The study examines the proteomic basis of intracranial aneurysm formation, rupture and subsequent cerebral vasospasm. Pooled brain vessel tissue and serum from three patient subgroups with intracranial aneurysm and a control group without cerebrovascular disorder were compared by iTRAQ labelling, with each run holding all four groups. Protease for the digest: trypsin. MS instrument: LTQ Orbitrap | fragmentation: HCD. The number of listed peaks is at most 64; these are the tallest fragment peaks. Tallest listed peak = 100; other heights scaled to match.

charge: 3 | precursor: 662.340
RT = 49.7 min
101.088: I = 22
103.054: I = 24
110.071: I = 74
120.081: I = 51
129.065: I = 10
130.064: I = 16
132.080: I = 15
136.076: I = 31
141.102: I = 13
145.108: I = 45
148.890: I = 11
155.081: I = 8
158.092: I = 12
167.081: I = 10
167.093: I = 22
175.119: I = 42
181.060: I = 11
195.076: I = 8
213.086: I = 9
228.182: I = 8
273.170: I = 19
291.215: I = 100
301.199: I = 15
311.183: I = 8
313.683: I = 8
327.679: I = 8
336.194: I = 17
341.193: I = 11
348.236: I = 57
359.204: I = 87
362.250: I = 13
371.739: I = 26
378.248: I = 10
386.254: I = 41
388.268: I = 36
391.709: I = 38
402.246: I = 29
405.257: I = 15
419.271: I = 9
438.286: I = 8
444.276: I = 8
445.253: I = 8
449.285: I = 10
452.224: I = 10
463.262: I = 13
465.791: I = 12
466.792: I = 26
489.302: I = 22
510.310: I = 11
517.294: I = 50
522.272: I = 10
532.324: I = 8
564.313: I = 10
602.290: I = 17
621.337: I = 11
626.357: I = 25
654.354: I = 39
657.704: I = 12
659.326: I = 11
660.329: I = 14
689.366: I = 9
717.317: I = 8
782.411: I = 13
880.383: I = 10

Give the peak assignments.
{"y1": 175.119, "y3": 359.204, "y5": 602.290, "y6": 717.317, "y7": 880.383, "b1": 273.170, "b2": 386.254, "b3": 517.294, "b4": 654.354, "b4^2": 327.679, "b5": 782.411, "b5^2": 391.709, "y1-17": 158.092, "y3-18": 341.193, "a3": 489.302, "a4": 626.357, "imm. H": 110.071, "imm. Y": 136.076, "intact tag": 145.108}

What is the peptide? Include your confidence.
[+144.1021]-QLMHQLPIYDQDPSR
Posterior probability: 99%
Could also be: none close

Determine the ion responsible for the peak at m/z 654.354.
m/z 654.354 is assigned as b4, that is, the first 4 residues (QLMH), charge 1+.

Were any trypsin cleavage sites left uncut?
No.

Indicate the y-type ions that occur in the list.
y1, y3, y5, y6 and y7.

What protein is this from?
LIM and cysteine-rich domains protein 1 (LMCD1, Q9NZU5), residues 156 to 170.